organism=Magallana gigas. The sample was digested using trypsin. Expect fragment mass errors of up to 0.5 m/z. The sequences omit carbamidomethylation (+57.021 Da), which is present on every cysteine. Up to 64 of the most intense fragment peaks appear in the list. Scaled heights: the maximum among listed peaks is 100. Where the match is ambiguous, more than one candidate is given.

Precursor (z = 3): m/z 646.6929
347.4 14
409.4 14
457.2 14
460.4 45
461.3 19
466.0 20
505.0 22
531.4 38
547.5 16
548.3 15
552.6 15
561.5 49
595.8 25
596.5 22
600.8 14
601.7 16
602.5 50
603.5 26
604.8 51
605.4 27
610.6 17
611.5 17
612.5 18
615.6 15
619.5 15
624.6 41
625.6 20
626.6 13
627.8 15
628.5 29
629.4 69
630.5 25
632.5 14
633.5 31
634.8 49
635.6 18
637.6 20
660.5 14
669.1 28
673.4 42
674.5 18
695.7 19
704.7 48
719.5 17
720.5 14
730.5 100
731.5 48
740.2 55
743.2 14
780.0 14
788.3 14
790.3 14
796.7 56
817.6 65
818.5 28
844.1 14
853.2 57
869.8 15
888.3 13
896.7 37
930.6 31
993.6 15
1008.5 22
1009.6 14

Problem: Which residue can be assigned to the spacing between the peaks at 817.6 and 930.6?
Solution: The interval measures 113.0 and matches leucine or isoleucine (L/I), residue mass 113.1.

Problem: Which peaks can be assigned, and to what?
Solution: y8 730.5 | y9 817.6 | b17^2+ 853.2 | b16^2+ 796.7 | b15^2+ 740.2 | b11^2+ 604.8 | y6 602.5 | b10^2+ 561.5 | y8 iso1 731.5 | b14^2+ 704.7 | y4 460.4 | y7 673.4 | y5 531.4 | b18^2+ 896.7 | y10 930.6 | b12^2+ 633.5 | b13^2+ 669.1 | y9 iso1 818.5 | y6 iso1 603.5 | b9 1008.5 | b9^2+ 505.0 | y10^2+ 466.0 | y4 iso1 461.3 | y7 iso1 674.5 | b17-H2O^2+ 844.1 | b9 iso1 1009.6 | y9^2+ 409.4 | y3 347.4

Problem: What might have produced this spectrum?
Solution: KLSFAENFALSGAAAIISK, probability 0.99

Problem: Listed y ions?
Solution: y3, y4, y5, y6, y7, y8, y9 and y10.

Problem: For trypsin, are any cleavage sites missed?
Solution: 1 found, after K1.